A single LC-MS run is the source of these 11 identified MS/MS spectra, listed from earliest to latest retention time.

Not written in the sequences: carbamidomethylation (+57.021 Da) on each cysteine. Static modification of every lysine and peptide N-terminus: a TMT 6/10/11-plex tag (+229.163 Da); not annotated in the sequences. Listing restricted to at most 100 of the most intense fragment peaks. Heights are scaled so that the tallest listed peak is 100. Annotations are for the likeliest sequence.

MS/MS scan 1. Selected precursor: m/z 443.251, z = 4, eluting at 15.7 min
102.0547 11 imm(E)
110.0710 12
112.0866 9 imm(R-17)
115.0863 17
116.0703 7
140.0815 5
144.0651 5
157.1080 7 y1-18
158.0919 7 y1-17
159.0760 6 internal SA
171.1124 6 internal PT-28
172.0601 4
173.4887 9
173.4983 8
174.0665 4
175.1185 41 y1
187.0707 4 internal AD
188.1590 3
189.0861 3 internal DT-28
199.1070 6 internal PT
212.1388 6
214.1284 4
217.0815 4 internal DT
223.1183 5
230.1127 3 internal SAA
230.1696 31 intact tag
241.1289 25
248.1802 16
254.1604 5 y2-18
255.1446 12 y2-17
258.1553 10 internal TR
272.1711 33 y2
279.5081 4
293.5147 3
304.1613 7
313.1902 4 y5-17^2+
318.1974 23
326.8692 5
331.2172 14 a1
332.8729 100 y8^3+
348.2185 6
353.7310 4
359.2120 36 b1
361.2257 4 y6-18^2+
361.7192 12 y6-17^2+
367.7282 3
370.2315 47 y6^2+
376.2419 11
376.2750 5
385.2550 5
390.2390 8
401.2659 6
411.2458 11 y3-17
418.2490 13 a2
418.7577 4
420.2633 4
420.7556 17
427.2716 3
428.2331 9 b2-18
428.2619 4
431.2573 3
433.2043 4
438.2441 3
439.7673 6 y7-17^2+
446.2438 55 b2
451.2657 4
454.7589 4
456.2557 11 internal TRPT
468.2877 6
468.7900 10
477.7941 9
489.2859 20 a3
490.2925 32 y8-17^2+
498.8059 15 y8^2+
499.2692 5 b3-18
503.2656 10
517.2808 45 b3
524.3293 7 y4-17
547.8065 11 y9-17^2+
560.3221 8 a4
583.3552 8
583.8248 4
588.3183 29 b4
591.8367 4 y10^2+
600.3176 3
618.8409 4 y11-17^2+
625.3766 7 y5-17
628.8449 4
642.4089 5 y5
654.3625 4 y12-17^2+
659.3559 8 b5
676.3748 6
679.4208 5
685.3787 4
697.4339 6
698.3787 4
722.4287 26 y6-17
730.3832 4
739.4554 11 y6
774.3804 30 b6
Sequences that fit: {"ESAAADTRPTIRPR": 0.99}

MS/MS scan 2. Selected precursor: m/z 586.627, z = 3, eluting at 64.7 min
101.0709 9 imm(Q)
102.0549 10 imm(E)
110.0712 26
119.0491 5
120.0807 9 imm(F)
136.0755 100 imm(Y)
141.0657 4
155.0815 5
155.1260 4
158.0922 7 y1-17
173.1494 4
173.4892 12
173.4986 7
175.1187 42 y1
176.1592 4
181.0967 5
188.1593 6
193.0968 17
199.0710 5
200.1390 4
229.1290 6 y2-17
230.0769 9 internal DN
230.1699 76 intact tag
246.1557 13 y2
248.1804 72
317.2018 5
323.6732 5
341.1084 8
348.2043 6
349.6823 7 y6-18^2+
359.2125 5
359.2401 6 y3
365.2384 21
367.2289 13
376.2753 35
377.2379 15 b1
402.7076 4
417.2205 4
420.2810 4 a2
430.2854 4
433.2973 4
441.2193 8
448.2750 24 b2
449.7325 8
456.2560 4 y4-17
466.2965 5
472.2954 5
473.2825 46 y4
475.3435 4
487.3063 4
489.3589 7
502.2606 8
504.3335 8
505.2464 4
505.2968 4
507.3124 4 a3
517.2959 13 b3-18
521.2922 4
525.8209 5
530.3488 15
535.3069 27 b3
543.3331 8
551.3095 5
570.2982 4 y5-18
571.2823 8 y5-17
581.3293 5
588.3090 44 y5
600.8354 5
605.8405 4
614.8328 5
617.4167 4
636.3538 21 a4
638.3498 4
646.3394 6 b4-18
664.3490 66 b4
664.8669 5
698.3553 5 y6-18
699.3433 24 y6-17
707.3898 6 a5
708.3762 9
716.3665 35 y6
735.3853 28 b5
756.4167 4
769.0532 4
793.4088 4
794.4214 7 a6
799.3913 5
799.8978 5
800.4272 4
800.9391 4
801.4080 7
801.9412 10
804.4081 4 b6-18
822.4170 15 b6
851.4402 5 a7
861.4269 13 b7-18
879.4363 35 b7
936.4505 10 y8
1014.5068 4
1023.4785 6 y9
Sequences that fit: {"FASEASGYQDNIAR": 0.99}

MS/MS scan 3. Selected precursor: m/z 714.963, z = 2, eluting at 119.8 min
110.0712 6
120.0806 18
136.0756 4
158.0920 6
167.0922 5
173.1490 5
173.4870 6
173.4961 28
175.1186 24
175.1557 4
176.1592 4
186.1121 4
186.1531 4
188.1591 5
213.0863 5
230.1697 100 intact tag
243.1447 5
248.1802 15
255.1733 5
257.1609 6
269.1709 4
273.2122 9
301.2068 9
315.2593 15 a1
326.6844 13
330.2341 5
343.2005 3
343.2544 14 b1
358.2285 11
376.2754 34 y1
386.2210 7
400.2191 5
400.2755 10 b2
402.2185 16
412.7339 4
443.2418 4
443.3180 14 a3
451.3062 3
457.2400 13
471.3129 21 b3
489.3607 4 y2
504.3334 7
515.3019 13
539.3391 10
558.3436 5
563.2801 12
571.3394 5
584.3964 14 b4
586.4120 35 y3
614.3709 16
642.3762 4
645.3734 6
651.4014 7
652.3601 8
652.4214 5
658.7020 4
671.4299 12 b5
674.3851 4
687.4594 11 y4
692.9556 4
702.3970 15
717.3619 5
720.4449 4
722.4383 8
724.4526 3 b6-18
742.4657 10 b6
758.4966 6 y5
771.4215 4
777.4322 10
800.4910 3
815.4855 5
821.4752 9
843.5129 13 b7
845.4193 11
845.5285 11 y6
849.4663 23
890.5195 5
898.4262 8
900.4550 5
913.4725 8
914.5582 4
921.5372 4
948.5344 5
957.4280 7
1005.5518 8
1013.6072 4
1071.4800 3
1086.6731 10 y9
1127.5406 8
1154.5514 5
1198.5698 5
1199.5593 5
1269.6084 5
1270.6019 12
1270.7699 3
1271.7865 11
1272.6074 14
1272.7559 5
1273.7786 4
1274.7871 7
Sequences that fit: {"IGALSATPLK": 0.99}
Further peaks fit a co-eluting peptide: LGHDFNPDVQAAFQK, charge 3, m/z 715.72; its peaks: y2 504.3334, y3 651.4014, b4 652.3601, y4 722.4383, b6 913.4725, y6 921.5372

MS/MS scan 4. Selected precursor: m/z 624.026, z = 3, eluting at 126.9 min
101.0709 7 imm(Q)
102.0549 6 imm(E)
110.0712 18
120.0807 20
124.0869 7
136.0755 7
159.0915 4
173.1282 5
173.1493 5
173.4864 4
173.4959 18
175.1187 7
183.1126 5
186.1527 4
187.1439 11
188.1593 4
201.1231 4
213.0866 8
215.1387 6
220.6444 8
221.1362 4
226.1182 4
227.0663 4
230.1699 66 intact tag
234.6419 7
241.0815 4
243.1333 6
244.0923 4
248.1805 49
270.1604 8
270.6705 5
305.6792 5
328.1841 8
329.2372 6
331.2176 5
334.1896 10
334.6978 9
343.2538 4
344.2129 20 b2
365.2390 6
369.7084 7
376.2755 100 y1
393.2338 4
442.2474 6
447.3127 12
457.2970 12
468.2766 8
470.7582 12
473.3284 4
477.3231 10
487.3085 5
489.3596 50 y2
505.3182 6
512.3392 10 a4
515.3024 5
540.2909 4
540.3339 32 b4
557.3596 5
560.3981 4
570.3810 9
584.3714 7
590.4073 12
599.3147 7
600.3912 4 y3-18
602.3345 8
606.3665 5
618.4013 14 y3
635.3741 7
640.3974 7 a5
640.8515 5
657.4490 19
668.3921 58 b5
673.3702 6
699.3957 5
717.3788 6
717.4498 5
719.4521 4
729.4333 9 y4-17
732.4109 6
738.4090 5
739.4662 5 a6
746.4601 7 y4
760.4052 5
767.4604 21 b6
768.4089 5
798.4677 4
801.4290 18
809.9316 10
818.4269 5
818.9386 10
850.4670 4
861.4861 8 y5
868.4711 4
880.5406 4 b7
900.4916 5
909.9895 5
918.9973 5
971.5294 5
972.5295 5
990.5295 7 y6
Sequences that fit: {"GGPVQVLEDQELK": 0.99}

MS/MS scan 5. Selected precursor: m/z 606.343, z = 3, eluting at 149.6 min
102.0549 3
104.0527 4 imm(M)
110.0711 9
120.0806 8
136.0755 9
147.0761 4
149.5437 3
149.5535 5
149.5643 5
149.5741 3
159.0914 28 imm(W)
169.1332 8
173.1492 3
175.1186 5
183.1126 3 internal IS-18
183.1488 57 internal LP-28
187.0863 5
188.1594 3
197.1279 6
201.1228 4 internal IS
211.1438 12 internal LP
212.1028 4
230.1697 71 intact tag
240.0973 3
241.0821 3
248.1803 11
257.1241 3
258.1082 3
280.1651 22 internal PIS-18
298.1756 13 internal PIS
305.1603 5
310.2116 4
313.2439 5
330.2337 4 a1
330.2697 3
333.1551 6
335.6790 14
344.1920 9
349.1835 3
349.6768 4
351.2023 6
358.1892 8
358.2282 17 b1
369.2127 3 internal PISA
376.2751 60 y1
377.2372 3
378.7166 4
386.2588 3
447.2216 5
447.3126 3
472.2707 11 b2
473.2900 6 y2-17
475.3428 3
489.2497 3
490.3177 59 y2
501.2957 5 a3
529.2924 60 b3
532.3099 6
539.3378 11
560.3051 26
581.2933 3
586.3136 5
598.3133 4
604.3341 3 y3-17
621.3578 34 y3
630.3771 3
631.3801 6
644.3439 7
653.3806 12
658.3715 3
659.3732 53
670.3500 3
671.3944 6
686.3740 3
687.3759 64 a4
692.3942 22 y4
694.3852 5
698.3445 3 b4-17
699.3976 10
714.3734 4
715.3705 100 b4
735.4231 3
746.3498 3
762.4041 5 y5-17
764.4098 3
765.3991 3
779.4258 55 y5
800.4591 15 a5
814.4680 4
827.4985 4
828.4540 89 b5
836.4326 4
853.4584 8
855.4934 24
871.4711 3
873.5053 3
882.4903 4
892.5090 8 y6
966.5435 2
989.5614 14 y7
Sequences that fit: {"QNGWLPISAMNK": 0.99}

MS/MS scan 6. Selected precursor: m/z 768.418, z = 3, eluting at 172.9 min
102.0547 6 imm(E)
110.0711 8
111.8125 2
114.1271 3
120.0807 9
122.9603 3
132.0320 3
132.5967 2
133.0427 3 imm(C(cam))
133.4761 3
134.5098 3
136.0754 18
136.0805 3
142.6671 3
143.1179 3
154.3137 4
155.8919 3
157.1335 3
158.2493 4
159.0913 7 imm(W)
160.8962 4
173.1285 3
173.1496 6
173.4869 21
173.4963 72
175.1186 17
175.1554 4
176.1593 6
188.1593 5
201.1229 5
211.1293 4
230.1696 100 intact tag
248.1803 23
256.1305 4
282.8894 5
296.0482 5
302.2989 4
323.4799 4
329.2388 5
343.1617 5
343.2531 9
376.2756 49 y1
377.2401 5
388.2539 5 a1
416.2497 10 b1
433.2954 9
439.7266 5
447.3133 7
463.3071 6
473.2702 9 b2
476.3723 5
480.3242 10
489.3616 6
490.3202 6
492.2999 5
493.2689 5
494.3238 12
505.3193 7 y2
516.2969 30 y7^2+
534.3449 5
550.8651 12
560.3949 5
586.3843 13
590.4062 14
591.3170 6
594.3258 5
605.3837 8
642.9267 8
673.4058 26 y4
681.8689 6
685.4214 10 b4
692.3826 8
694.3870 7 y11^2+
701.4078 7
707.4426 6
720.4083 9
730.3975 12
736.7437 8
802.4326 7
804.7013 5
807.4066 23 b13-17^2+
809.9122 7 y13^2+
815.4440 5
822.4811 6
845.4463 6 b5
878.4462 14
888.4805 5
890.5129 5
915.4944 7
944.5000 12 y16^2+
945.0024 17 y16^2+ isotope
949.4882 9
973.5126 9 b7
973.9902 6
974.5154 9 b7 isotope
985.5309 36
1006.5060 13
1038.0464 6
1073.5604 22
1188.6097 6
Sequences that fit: {"WGLVCAGLADMARPAEK": 0.99}

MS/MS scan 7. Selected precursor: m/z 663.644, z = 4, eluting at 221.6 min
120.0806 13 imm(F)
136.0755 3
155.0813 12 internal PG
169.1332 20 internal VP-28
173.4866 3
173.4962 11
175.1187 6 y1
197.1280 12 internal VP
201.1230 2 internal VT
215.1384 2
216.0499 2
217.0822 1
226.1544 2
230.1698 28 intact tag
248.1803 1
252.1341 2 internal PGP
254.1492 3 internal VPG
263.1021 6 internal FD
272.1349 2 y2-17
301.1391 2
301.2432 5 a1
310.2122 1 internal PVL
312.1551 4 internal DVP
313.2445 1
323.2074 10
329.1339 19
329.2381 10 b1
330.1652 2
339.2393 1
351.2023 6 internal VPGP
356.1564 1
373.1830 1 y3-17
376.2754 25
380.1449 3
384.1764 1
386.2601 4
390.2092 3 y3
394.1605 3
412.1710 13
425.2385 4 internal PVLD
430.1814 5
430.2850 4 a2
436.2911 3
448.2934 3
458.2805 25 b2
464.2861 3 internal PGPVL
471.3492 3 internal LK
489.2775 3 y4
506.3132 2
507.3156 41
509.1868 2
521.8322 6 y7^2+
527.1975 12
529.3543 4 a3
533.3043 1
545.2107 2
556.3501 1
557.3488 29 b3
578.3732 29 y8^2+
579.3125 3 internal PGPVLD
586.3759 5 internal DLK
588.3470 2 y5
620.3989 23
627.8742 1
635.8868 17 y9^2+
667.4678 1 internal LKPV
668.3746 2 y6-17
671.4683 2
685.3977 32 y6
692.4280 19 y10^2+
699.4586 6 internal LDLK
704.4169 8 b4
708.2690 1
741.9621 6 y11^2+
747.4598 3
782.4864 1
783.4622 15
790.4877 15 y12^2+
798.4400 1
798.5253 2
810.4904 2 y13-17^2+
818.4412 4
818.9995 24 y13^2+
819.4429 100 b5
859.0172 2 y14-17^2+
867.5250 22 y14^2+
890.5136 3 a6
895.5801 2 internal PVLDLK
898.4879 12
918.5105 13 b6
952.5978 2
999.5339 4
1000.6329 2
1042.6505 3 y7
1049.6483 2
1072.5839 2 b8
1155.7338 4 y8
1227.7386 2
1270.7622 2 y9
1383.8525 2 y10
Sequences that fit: {"VEVFDVPGPVLDLKPVVTNR": 0.99}

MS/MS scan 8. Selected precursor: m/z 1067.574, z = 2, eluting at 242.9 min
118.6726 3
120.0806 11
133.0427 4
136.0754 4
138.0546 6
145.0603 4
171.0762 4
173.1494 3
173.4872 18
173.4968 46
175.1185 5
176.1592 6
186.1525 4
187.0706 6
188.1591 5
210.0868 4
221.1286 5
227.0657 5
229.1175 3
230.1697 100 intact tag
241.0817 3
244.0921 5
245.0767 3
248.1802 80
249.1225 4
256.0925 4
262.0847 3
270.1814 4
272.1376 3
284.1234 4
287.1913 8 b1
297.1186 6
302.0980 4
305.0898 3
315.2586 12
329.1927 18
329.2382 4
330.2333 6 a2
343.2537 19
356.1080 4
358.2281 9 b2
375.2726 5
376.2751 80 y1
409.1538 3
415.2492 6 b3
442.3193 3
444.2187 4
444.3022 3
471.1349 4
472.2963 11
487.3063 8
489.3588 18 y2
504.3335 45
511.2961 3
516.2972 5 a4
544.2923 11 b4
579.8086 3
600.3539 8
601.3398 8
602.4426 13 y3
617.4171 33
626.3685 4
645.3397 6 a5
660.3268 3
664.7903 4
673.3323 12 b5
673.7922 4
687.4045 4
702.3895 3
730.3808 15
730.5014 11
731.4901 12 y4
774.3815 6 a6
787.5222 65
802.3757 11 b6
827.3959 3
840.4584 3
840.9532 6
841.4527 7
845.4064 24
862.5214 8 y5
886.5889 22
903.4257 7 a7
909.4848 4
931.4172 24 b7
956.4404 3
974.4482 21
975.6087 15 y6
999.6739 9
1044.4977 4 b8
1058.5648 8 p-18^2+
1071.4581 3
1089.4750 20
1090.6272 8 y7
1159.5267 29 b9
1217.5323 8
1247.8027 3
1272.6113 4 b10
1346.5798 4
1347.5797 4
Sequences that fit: {"GAGEEEEIDIMELLK": 0.99}
Further peaks fit a co-eluting peptide: LEEEDEDQEDGESGCTFLVGLIQK, charge 3, m/z 1066.85; its peaks: b2 472.2963, y2 504.3335, b3 601.3398, y3 617.4171, b4 730.3808, y4 730.5014, y5 787.5222, b5 845.4064, y6 886.5889, b6 974.4482, y7 999.6739, b7 1089.4750, b8 1217.5323, b9 1346.5798

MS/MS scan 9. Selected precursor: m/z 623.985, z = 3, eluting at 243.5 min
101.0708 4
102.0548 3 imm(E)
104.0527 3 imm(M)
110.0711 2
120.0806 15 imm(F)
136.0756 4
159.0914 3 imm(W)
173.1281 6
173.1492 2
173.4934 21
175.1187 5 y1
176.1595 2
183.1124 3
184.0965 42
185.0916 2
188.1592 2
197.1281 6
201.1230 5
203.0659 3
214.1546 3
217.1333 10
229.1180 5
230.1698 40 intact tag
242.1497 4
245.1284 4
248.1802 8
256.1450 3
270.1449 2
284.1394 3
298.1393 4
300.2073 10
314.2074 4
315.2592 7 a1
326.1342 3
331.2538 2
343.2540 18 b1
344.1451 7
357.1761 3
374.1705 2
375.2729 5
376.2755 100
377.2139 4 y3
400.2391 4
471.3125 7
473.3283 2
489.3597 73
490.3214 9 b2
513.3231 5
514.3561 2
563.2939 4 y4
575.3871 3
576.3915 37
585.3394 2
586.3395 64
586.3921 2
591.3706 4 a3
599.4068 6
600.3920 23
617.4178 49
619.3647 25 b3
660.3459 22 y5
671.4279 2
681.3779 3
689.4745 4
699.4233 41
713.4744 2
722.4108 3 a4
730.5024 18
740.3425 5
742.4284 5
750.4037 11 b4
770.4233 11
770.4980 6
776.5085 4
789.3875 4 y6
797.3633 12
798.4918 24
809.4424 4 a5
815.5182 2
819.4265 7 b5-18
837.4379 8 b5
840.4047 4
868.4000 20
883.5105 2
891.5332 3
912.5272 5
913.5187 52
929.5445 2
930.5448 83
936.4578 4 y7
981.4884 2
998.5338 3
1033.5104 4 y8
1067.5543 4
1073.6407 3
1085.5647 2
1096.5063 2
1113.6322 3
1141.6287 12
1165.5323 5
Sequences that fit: {"LFEMSPFEPWTTR": 0.90}

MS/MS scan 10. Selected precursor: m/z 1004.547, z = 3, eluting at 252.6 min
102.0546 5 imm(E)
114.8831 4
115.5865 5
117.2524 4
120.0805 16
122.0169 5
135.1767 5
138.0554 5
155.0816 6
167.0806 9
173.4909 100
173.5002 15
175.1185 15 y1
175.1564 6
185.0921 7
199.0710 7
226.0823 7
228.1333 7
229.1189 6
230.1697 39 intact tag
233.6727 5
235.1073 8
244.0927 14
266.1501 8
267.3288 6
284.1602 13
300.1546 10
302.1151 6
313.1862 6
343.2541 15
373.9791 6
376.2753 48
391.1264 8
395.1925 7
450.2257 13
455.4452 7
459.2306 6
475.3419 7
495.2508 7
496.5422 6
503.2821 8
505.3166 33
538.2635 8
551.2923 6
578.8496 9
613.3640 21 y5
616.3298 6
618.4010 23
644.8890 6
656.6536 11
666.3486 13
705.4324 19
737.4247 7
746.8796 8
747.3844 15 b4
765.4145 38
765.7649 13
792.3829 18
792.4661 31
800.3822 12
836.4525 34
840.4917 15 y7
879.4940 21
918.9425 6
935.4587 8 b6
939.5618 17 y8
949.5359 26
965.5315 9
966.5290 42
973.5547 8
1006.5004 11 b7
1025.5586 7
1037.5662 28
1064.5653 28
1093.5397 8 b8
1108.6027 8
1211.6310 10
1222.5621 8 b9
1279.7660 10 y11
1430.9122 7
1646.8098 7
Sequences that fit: {"ETWTTSASEVQPSVLQVVNLPIVER": 0.90}

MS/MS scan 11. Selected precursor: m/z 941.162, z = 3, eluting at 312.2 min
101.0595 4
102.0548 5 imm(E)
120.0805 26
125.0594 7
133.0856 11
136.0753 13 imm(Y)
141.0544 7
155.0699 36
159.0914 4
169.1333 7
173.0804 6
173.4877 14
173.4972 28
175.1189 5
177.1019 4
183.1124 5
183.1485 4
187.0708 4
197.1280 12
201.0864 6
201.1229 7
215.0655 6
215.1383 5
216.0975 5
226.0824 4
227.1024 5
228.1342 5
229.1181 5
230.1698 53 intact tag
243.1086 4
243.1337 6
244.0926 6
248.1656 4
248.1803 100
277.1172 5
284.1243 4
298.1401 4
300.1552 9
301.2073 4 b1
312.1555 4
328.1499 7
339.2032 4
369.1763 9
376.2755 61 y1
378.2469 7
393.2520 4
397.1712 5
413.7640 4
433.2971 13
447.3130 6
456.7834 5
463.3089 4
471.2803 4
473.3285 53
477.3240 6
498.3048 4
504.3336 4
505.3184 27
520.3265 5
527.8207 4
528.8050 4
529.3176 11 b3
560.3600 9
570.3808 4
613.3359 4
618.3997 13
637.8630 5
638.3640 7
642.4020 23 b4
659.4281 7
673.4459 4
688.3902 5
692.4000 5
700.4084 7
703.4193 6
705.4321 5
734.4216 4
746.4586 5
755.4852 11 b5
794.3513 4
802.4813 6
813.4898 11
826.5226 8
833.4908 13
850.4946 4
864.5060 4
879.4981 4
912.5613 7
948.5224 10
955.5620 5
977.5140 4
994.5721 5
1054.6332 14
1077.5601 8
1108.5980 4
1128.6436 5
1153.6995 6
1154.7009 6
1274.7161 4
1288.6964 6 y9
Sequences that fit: {"ALDLLEYIDEEEDVNINDLK": 0.90}

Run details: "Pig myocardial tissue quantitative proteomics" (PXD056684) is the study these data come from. Sample origin: Sus scrofa domesticus. Conditions of this sample: strain: Large White; material: myocardial tissue. Digestion enzyme: trypsin. Instrument: Orbitrap Fusion (fragmentation by HCD).